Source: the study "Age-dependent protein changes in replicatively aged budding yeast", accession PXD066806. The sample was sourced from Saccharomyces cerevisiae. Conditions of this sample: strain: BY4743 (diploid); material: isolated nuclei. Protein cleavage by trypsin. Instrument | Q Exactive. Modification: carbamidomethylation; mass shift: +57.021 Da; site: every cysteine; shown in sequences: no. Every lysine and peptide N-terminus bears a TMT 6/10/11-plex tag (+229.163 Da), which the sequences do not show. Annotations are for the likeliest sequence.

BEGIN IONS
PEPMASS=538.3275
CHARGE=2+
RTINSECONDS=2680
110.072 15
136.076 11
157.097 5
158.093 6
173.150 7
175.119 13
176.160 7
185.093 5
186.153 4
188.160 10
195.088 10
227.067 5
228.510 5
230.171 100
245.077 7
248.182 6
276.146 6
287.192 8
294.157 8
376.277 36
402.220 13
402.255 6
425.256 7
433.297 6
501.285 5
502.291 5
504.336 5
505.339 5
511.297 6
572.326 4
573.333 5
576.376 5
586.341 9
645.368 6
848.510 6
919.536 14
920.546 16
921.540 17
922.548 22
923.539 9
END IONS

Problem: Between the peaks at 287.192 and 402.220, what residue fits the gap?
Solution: Subtraction gives 115.028, which matches the residue mass of aspartate (D) (115.027).

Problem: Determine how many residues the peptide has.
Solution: It has 7 residues.

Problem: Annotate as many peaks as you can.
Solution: 376.277 (y1 +K) | 433.297 (y2 +G) | 504.336 (y3 +A) | 287.192 (b1 +G) | 402.220 (b2 +D) | 501.285 (b3 +V) | 572.326 (b4 +A) | 230.171 (whole tag)

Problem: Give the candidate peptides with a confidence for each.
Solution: GDVAAGK (prob. 99%)

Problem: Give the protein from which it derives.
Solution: 1,3-beta-glucan synthase component FKS1 (FKS1, P38631), residues 1166 to 1172; it is shared, with other genes numbering 1.

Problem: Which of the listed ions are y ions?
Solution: y1, y2 and y3.

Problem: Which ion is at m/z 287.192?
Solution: The signal at m/z 287.192 is annotated b1: the first residue (G), charge 1+.